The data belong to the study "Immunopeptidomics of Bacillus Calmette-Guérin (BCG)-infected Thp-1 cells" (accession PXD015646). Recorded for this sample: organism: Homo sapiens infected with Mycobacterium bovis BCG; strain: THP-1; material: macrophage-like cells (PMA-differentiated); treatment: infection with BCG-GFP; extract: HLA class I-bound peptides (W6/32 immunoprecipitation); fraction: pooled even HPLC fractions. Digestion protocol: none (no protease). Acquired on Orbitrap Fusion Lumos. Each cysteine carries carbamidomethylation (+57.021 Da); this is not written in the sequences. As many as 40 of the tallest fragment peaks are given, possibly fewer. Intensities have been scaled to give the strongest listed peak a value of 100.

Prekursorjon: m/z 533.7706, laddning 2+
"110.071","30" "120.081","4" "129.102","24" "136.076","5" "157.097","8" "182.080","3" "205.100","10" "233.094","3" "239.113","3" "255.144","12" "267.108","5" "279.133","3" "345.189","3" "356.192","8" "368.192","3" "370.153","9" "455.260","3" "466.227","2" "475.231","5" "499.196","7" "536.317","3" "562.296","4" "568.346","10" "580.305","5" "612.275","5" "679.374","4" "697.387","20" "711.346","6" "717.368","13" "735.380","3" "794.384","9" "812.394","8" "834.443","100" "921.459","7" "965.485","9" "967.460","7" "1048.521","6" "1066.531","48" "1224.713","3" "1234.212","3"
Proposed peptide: TMHELVTHV
Confidence: very high, 99%
PTMs: none; Molecular formula: C46H75N13O14S; Theoretical neutral mass: 1065.5277 Da; Mass error: -1.0 ppm; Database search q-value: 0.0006
Peak labels: 255.144 is y(2) | 356.192 is y(3) | 455.260 is y(4) | 568.346 is y(5) | 697.387 is y(6) | 834.443 is y(7) | 965.485 is y(8) | 233.094 is b(2) | 370.153 is b(3) | 499.196 is b(4) | 612.275 is b(5) | 711.346 is b(6) | 812.394 is b(7) | 475.231 is b(8)^2 | 679.374 is y(6)-H2O | 794.384 is b(7)-H2O | 466.227 is b(8)-H2O^2 | 205.100 is a(2) | 1066.531 is parent | 239.113 is internal TH | 267.108 is internal HE | 110.071 is imm. H